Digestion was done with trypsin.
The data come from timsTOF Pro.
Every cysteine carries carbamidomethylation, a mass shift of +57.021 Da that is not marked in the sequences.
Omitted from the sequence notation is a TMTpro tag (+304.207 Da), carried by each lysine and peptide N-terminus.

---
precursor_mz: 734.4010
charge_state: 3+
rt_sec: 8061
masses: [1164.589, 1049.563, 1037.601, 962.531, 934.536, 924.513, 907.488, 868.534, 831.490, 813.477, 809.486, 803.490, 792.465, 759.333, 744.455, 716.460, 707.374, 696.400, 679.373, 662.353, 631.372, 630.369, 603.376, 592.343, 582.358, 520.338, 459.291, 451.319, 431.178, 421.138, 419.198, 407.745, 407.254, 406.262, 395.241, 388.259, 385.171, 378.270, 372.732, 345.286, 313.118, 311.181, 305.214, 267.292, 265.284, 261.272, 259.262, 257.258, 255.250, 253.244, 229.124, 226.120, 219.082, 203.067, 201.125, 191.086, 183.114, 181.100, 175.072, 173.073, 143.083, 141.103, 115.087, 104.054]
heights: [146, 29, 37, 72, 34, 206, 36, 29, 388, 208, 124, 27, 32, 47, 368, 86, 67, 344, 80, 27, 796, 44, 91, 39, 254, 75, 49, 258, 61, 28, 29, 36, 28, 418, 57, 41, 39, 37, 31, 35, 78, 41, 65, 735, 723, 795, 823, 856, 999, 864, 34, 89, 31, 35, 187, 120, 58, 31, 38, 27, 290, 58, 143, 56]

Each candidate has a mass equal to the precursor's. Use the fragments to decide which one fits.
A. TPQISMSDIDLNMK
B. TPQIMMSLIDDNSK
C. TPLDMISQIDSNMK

TPQISMSDIDLNMK, candidate A. Counting the matched b and y ions gives 13 for A, 4 for B and 4 for C.

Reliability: 0.99
Peak identities:
* 104.05 = imm M
* 305.21 = whole tag
* 378.27 = a1
* 406.26 = b1
* 419.20 = ISMS internal
* 421.14 = SMSD internal
* 431.18 = SDID internal
* 451.32 = y1
* 582.36 = y2
* 603.38 = a3
* 631.37 = b3
* 679.37 = y3-NH3
* 696.40 = y3
* 716.46 = a4
* 744.46 = b4
* 792.47 = y4-NH3
* 803.49 = a5
* 809.49 = y4
* 813.48 = b5-H2O
* 831.49 = b5
* 907.49 = y5-NH3
* 924.51 = y5
* 934.54 = a6
* 962.53 = b6
* 1037.60 = y6
* 1049.56 = b7
* 1164.59 = b8